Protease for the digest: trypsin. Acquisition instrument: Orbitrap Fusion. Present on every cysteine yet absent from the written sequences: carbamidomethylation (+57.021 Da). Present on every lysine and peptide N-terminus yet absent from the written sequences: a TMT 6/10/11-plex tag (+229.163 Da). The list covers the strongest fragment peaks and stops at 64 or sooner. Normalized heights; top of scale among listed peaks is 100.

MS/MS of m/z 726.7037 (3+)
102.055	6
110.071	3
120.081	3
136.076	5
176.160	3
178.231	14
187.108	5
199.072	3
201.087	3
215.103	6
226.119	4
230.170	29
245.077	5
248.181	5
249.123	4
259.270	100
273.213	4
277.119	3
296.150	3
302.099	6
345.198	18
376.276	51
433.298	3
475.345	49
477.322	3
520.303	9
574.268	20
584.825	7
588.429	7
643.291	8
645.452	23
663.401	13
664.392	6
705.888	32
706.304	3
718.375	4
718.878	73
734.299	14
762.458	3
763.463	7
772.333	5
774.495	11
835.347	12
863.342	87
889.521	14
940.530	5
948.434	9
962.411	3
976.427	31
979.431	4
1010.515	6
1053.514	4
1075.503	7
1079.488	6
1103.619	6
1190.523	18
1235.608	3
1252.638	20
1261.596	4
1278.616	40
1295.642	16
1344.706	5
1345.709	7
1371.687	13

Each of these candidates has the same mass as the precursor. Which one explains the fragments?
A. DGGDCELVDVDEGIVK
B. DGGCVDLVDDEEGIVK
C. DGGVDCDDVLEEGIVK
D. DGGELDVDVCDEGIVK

(A)

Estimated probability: 0.99
Interpreted peaks: Imm-E = 102.055, intact tag = 230.170, DEG internal = 302.099, b1 = 345.198, y1 = 376.276, y2 = 475.345, b4 = 574.268, y3 = 588.429, y4 = 645.452, a5 = 706.304, b5 = 734.299, y5 = 774.495, a6 = 835.347, b6 = 863.342, y6 = 889.521, a7 = 948.434, b7 = 976.427, b8 = 1075.503, y8 = 1103.619, b9 = 1190.523